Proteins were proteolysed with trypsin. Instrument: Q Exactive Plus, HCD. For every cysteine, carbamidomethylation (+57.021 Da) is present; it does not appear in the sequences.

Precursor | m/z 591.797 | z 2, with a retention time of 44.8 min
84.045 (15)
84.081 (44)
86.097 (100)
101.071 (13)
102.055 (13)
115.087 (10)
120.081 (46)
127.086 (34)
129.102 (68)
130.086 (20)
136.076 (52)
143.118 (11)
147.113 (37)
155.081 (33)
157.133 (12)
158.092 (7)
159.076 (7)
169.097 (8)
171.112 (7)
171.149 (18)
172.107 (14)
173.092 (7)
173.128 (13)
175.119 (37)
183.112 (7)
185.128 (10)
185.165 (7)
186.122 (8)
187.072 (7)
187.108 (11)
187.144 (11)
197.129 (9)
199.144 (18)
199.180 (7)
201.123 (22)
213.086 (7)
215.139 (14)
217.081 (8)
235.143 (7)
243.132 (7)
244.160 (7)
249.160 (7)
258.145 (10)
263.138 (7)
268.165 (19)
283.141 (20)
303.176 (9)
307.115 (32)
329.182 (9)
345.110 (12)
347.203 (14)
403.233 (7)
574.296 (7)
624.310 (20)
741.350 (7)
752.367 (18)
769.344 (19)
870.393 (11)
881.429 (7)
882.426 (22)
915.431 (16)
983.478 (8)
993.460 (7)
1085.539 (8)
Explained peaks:
175.119,y1+ +R
624.310,y6+
752.367,y7+ +Q
915.431,y8+ +Y
1085.539,y10+ +GL
155.081,b2+ +PG
268.165,b3+ +L
158.092,y1-NH3+
127.086,a2+
84.045,Q-NH3 immonium
86.097,L/I immonium
101.071,Q immonium
136.076,Y immonium
Peptide: PGLYQGAYSAR
ID confidence: near certain, 99%
Mods: none
Elemental formula: C53H79N15O16
Theoretical neutral mass: 1181.5829 Da
Explained intensity: 34%
Cleavages seen: 6 of 10
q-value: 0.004
Peptide ends: one end was not made by the enzyme
Stretches of unproven order: G6-A10